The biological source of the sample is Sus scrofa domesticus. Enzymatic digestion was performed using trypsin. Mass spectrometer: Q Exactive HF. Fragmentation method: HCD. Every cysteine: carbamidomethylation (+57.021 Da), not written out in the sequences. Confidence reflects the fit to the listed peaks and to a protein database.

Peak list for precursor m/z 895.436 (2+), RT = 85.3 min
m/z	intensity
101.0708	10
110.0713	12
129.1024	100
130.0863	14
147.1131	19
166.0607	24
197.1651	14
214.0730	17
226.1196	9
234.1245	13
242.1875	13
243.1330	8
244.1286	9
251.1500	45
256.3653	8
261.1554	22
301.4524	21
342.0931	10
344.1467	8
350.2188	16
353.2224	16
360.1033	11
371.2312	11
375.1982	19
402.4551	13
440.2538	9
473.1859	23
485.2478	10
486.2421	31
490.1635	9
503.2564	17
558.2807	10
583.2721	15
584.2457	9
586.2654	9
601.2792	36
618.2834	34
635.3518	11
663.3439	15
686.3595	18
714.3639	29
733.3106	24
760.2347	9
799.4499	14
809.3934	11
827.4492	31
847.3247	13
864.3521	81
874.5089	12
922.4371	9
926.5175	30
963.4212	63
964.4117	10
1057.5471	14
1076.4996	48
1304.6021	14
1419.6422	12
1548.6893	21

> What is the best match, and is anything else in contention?
KLEDDILVMDDQNNK
Confidence: very strong, 99%

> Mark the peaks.
101.0708 Imm-Q | 129.1024 y1-H2O | 130.0863 y1-NH3 | 147.1131 y1 | 242.1875 b2 | 243.1330 internal LE | 244.1286 y2-NH3 | 261.1554 y2 | 342.0931 internal EDD-H2O | 344.1467 internal DDI | 353.2224 b3-H2O | 360.1033 internal EDD | 371.2312 b3 | 375.1982 y3 | 473.1859 internal LEDD | 485.2478 y4-H2O | 490.1635 internal MDDQ | 503.2564 y4 | 583.2721 b5-H2O | 584.2457 b5-NH3 | 601.2792 b5 | 618.2834 y5 | 714.3639 b6 | 733.3106 y6 | 799.4499 a7 | 827.4492 b7 | 847.3247 y7-NH3 | 864.3521 y7 | 926.5175 b8 | 963.4212 y8 | 1057.5471 b9 | 1076.4996 y9 | 1304.6021 y11 | 1419.6422 y12 | 1548.6893 y13